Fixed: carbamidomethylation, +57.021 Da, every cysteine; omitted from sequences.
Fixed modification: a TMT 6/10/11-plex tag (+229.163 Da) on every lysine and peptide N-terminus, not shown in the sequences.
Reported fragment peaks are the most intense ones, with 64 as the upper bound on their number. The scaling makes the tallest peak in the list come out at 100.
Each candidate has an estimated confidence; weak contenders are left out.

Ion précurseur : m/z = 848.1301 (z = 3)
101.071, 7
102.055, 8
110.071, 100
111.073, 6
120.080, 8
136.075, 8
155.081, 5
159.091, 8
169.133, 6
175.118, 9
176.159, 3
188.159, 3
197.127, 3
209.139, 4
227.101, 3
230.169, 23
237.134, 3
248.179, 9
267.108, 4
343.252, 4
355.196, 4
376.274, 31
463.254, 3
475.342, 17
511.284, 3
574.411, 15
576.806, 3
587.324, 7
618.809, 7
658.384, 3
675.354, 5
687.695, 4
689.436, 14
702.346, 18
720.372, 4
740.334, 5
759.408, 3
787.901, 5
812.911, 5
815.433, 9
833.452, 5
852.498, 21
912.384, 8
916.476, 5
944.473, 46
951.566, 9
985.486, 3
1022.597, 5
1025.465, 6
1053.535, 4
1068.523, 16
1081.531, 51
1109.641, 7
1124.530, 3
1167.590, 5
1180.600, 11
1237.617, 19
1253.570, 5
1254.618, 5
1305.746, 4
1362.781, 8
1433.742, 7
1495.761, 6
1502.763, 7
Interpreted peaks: {"y1": 376.274, "y2": 475.342, "y3": 574.411, "y4": 689.436, "y5": 852.498, "y6": 951.566, "y7": 1022.597, "y8": 1109.641, "y10": 1305.746, "y11": 1362.781, "b1": 343.252, "b3": 587.324, "b4": 702.346, "b5": 815.433, "b6": 944.473, "b7": 1081.531, "b8": 1180.600, "b9": 1237.617, "b11": 1433.742, "b12-H2O": 1502.763, "a6": 916.476, "a7": 1053.535, "int(GP)": 155.081, "int(PV-CO)": 169.133, "int(PV)": 197.127, "int(HV-CO)": 209.139, "int(HV)": 237.134, "int(EH)": 267.108, "int(PVSA)": 355.196, "immonium E": 102.055, "immonium H": 110.071, "immonium Y": 136.075, "tag ion": 230.169, "immonium H iso1": 111.073}
Putative peptide: IEDDLEHVGPVSAVYDVVK
Match confidence: very high, 99%
Chemical formula: C109[13C]8H186N24[15N]2O36
Monoisotopic mass: 2541.3732 Da
Error: -1.9 ppm
Matched intensity: 75%
Cleavages seen: 16 of 18
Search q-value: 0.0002
Neutral mass: 2541.368 Da
Order not fixed by the main ion series: E2-D3, P10-V11

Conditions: The sample was prepared from Nematostella vectensis. Conditions of this sample: material: decellularized mesoglea (extracellular matrix). The enzyme used for digestion was trypsin. What were the spectra measured on? Q Exactive.